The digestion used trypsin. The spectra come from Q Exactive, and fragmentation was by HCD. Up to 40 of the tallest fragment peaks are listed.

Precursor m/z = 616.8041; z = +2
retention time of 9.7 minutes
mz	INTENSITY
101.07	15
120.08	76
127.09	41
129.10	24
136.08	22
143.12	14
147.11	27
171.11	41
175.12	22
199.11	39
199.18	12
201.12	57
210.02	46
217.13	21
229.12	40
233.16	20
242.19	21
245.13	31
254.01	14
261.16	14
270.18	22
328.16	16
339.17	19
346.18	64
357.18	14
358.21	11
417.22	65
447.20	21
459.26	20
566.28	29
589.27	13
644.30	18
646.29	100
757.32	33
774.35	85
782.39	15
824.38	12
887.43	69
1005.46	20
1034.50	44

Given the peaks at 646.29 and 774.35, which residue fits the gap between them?
A gap of 128.06 fits glutamine (Q), residue mass 128.06.

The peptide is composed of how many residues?
Number of residues: 12.

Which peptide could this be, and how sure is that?
TPFLQGGDAGNR - near certain, 99%

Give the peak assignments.
* 101.07 = Q immonium
* 120.08 = F immonium
* 171.11 = a2+
* 175.12 = y1+
* 199.11 = b2+
* 217.13 = PF-CO internal
* 233.16 = FL-CO internal
* 245.13 = PF internal
* 261.16 = FL internal
* 328.16 = b3-H2O+
* 346.18 = b3+
* 358.21 = PFL internal
* 417.22 = y4+
* 459.26 = b4+
* 566.28 = y11++
* 589.27 = y6+
* 646.29 = y7+
* 757.32 = y8-NH3+
* 774.35 = y8+
* 887.43 = b9+
* 1034.50 = y10+